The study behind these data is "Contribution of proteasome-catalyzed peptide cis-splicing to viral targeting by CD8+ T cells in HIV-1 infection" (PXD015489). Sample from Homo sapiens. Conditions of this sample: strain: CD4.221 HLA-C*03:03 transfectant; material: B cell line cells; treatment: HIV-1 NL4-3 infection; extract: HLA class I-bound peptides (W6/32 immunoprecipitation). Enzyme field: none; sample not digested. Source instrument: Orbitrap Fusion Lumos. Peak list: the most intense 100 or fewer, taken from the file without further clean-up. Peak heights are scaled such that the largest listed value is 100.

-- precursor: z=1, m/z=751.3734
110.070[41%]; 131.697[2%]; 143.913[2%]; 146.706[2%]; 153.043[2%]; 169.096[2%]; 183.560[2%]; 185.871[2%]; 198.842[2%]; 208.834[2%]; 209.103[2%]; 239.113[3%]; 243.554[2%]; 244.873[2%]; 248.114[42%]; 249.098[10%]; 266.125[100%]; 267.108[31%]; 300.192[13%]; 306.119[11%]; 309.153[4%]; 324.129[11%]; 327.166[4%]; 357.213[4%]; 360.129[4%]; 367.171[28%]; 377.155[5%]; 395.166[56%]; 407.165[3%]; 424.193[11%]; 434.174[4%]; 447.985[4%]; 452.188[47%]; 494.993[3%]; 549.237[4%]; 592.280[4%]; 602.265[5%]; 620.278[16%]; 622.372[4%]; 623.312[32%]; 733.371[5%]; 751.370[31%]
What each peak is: 300.192 y3 | 357.213 y4 | 623.312 y6 | 266.125 b3 | 395.166 b4 | 452.188 b5 | 549.237 b6 | 620.278 b7 | 377.155 b4-H2O | 434.174 b5-H2O | 602.265 b7-H2O | 367.171 a4 | 424.193 a5 | 592.280 a7 | 751.370 parent | 169.096 int(PA) | 209.103 int(AH) | 239.113 int(HE-CO) | 249.098 int(HE-H2O) | 267.108 int(HE) | 306.119 int(HEG-H2O) | 324.129 int(HEG) | 110.070 immonium H
Best candidate: GAHEGPAL (prob. 0.99)
Monoisotopic mass: 750.3661 Da; Mass error: +0.1 ppm; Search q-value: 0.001; From protein: Exosome complex exonuclease RRP44 (DIS3, Q9Y2L1); Residues: 41-48; Organism: Homo sapiens; Order not shown by the fragments: G1-A2